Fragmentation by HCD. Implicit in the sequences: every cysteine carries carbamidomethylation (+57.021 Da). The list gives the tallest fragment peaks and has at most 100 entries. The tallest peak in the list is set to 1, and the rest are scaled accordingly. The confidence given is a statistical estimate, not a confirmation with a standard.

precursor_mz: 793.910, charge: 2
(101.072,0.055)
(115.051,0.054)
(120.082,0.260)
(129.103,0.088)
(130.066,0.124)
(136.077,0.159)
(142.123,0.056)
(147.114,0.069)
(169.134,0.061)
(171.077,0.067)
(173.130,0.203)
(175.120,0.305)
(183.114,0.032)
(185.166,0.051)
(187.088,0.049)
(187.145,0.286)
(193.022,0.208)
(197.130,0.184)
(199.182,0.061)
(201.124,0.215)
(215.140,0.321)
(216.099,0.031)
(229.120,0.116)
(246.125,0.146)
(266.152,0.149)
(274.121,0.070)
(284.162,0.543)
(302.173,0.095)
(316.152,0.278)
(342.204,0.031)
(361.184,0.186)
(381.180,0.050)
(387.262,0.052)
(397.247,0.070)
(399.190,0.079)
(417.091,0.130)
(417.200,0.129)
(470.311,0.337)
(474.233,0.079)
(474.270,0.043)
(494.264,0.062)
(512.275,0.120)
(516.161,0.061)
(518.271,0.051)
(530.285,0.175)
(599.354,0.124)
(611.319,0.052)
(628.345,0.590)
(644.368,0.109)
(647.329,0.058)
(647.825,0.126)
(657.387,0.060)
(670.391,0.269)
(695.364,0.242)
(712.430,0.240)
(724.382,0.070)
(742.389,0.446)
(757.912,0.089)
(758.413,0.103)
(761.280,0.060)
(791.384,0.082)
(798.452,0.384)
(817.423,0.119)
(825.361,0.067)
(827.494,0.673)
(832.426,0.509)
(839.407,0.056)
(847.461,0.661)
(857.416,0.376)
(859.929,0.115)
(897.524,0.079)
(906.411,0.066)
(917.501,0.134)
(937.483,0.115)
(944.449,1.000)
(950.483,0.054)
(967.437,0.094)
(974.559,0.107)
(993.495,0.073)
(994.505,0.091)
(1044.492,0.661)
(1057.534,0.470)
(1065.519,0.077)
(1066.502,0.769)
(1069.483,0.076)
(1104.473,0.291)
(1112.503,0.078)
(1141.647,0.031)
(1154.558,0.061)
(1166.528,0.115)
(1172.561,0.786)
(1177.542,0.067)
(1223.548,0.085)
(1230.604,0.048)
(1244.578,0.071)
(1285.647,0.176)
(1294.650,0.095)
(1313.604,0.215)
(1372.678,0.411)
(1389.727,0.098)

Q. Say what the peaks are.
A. 175.120 [y1] | 187.145 [a2] | 197.130 [b2-H2O] | 215.140 [b2] | 284.162 [b3-H2O] | 302.173 [b3] | 316.152 [SLD internal] | 342.204 [LDL internal] | 361.184 [y3] | 397.247 [b4-H2O] | 417.200 [TSLD internal] | 474.270 [y4] | 512.275 [b5-H2O] | 530.285 [b5] | 611.319 [y6-NH3] | 628.345 [y6] | 724.382 [y7-H2O] | 742.389 [y7] | 839.407 [y8-H2O] | 857.416 [y8] | 944.449 [y9] | 1057.534 [y10] | 1154.558 [y11-H2O] | 1172.561 [y11] | 1285.647 [y12] | 1372.678 [y13]

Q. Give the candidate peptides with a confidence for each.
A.
* LTSLDLSDNPGLGER: very high, 99%

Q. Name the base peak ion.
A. m/z 944.449 is identified as y9, representing the last 9 residues (SDNPGLGER), charge 1+.

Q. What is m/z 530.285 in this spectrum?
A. The ion observed at m/z 530.285 is b5. It represents the first 5 residues (LTSLD), charge 1+.

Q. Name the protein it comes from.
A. Monocyte differentiation antigen CD14 (CD14, P08571), residues 196 to 210.